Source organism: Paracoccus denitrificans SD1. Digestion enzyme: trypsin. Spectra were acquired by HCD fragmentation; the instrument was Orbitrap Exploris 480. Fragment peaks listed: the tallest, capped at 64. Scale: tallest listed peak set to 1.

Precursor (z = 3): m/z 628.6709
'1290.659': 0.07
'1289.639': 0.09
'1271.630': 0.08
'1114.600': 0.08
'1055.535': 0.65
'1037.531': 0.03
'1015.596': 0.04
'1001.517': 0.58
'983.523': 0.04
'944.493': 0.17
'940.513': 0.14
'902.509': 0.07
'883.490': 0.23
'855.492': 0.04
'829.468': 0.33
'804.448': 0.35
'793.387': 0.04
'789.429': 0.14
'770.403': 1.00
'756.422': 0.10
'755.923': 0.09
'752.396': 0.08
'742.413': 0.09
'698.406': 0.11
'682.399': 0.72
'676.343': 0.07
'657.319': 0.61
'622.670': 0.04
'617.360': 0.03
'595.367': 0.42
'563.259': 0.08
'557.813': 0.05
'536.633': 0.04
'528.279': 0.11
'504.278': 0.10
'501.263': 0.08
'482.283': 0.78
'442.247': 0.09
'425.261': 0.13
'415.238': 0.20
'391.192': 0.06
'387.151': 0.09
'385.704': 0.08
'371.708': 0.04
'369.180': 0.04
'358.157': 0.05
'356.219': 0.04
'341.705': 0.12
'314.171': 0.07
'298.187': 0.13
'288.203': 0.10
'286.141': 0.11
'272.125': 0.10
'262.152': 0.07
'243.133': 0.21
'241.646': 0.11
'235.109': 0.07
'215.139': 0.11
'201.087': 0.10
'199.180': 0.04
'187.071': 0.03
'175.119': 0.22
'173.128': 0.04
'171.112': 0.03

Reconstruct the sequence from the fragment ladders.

From precursor m/z 628.6709 and charge 3+, the neutral mass comes to 1882.991 Da.

With water plus a proton (19.018) as the starting point, the y ladder from the C-terminus reads:
y1 175.119: +156.101 = R
y2 288.203: +113.084 = L/I
y3 425.261: +137.058 = H
y4 482.283: +57.022 = G
y5 595.367: +113.084 = L/I
y6 682.399: +87.032 = S
y7 829.468: +147.069 = F
y8 944.493: +115.025 = D
y9 1001.517: +57.024 = G
y10 1114.600: +113.083 = L/I
What remains between the final y ion and the whole peptide (MH+)? 769.40 = a gap, left open

Here is the b series, read from the N-terminus and starting from a proton (1.007):
b? 528.279: +527.272 = a gap, left open
b? 657.319: +129.040 = E
b? 770.403: +113.084 = L/I
b? 883.490: +113.087 = L/I
b? 940.513: +57.023 = G
b? 1055.535: +115.022 = D
b? 1289.639: +234.104 = a gap consistent with A + Y, or F + S, or H + P

Result: <527.272>ELLGDFSLGHLR, incomplete where a mass is shown. Read L as L or I.

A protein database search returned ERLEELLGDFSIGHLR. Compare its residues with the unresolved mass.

The gap of 527.272 is ERLE, calculated 527.270.
The peptide's calculated mass is 1882.990 Da.

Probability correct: 99%
Peak assignments:
b6 770.403
y4 482.283
y6 682.399
b9 1055.535
b5 657.319
y9 1001.517
y5 595.367
y7 829.468
b7 883.490
y1 175.119
internal-LE 243.133
y7^2 415.238
y8 944.493
b8 940.513
y5^2 298.187
y3 425.261
y6^2 341.705
internal-LGD 286.141
y4^2 241.646
internal-LE-CO 215.139
b4 528.279
y2 288.203
a6 742.413
b11 1289.639
b7^2 442.247
y10 1114.600
b6-H2O 752.396
y9^2 501.263
b6^2 385.704
b11-H2O 1271.630
internal-FS 235.109
internal-ELL 356.219
precursor-H2O^3 622.670
a7 855.492
internal-LG 171.112
b9-H2O 1037.531